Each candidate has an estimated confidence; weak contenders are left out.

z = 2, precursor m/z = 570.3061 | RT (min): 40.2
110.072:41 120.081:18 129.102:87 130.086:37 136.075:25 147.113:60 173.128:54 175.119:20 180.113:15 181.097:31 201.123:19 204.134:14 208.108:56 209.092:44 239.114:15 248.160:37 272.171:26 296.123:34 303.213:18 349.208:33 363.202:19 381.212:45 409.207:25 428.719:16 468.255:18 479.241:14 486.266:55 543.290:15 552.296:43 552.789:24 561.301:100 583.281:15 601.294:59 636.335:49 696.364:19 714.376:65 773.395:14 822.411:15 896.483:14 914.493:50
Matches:
#1 QPSLLN[Deamidated]HTTK (prob. 0.99)
PTMs: deamidation on N6
Formula: C49H82N14O17
Share of listed intensity explained: 74%
Protein: T-complex protein 11 homolog (TCP11, Q8WWU5)
Observed mass: 1138.598 Da
Order not fixed by the main ion series: Q1-P2, S3-L4
Ions assigned: 147.113 [y(1)+], 248.160 [y(2)+], 349.208 [y(3)+], 486.266 [y(4)+], 601.294 [y(5)+], 714.376 [y(6)+], 914.493 [y(8)+], 129.102 [y(1)-H2O+], 130.086 [y(1)-NH3+], 468.255 [y(4)-H2O+], 583.281 [y(5)-H2O+], 696.364 [y(6)-H2O+], 896.483 [y(8)-H2O+], 208.108 [b(2)-H2O+], 209.092 [b(2)-NH3+], 296.123 [b(3)-NH3+], 409.207 [b(4)-NH3+], 636.335 [b(6)-H2O+], 773.395 [b(7)-H2O+], 561.301 [precursor-H2O++], 173.128 [SL-CO internal], 201.123 [SL internal], 239.114 [HT internal], 110.072 [imm H]

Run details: This one is from Homo sapiens. Sample conditions: material: ejaculated spermatozoa. enzyme=trypsin. Acquired with HCD fragmentation.